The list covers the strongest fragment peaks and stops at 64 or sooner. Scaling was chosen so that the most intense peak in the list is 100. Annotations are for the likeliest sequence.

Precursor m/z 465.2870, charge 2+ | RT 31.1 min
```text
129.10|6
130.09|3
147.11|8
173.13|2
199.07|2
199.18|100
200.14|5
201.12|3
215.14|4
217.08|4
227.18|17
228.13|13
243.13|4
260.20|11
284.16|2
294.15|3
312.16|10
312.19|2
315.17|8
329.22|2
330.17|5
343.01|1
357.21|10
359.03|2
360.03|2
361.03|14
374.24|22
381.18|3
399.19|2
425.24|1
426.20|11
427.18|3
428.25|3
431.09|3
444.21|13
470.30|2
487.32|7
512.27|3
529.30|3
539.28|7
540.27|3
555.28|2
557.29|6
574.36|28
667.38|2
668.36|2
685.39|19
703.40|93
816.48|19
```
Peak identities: 129.10 -> y1-H2O, 130.09 -> y1-NH3, 147.11 -> y1, 173.13 -> int SI-CO, 199.07 -> int ES-H2O, 199.18 -> a2, 200.14 -> int IN-CO, 201.12 -> int SI, 215.14 -> int IE-CO, 217.08 -> int ES, 227.18 -> b2, 228.13 -> int IN, 243.13 -> int IE, 260.20 -> y2, 312.16 -> int IES-H2O, 315.17 -> int SIN, 330.17 -> int IES, 357.21 -> y3-NH3, 374.24 -> y3, 425.24 -> b4-H2O, 428.25 -> int SINL, 444.21 -> int ESIN, 470.30 -> y4-NH3, 487.32 -> y4, 574.36 -> y5, 685.39 -> y6-H2O, 703.40 -> y6, 816.48 -> y7
Ranking:
1. LIESINLK, 0.99
Molecular formula: C42H76N10O13 | Monoisotopic mass: 928.5593 Da | Intensity explained: 84% | From protein: P-type Ca(2+) transporter (CD630_16370, Q186J2) | Location: 159-166 | Precursor neutral mass: 928.559 Da

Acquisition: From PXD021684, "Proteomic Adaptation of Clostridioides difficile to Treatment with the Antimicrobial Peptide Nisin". Origin (species): Clostridioides difficile 630. Sonication lysis, membrane enrichment by ultracentrifugation with high-salt/carbonate washes, cytosolic supernatant; SDS-PAGE, lanes cut into slices, in-gel trypsin digestion; nanoLC C18 80 min gradient; cytosol on LTQ Orbitrap XL top5, membrane on Q Exactive top10. Proteins were subjected to digestion with trypsin. For these spectra the fragmentation method was HCD.